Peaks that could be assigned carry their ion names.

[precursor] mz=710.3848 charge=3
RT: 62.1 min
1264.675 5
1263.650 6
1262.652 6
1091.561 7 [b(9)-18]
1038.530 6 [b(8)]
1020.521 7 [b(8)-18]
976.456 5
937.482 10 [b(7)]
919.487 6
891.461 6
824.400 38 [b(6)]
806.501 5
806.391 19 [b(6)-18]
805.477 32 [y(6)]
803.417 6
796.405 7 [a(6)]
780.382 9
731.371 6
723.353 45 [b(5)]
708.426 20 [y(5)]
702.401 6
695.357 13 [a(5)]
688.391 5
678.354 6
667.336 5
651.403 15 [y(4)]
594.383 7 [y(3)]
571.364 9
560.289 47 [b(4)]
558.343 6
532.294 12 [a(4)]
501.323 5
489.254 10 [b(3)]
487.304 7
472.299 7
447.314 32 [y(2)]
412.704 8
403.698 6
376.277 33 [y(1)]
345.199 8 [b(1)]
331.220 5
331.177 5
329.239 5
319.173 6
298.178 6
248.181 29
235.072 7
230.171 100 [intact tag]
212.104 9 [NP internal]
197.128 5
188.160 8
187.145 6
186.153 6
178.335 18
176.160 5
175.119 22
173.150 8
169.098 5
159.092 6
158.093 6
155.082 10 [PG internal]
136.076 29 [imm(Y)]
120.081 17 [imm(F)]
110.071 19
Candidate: (tmt)-DSGAYTLTATNPGGFAK(tmt)
Conf.: firm
Modified residues: a TMT 6/10/11-plex tag on the N-terminus and a TMT 6/10/11-plex tag on K17; Elemental formula: C89[13C]8H151N21[15N]2O30; Monoisotopic mass: 2128.1206 Da; Precursor error: +5.6 ppm; Share of listed intensity explained: 63%; Taxon: Homo sapiens; Neutral mass: 2128.133 Da; Order not shown by the fragments: S2-G3, A9-N11

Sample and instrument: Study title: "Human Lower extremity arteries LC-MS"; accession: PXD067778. This one is from Homo sapiens. Sample conditions: material: lower extremity artery. The sample was digested using trypsin. The instrument was TripleTOF 5600, and the fragmentation method was HCD.